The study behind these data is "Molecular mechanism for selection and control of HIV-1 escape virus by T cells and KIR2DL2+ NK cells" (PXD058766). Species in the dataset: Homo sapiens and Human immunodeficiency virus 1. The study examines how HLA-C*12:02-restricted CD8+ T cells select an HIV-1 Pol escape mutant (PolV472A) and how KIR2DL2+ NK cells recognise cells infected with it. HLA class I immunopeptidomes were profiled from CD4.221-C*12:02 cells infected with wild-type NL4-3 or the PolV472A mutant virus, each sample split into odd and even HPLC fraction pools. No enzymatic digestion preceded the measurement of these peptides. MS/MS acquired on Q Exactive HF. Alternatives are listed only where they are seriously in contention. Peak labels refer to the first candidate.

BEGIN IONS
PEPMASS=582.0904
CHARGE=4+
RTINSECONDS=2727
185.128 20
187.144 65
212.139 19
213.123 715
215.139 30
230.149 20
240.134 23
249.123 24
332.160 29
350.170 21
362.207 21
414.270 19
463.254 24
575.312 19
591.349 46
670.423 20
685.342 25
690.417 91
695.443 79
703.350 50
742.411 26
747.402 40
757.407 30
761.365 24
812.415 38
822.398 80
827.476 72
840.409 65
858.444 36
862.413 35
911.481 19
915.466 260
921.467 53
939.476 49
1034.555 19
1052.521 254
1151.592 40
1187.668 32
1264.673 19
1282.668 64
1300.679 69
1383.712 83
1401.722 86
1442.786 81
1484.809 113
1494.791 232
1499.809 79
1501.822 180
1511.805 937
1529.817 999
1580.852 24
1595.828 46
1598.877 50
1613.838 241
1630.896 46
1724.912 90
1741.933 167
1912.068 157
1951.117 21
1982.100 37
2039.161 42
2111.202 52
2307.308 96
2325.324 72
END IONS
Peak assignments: y6 = 761.365 | y7 = 862.413 | y14 = 1630.896 | y17 = 1912.068 | b2 = 230.149 | b4 = 414.270 | b7 = 695.443 | b18 = 1951.117 | y13-18^2 = 757.407 | b2-18 = 212.139 | b2-17 = 213.123 | p = 2325.324
Best hit: KTIAPALVSKKLNVTEQEKID, probability 90%
Molecular formula: C103H181N27O33
Theoretical neutral mass: 2324.3315 Da
Precursor mass error: +0.4 ppm
Intensity explained: 19%
Bonds covered: 6 of 20
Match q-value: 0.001
Protein match: Alpha-enolase (ENO1, P06733)
Position in protein: 71-91
Order taken from the database: K1-T2, I3-A4, P5-L7, V8-V14, E16-E18, K19-D21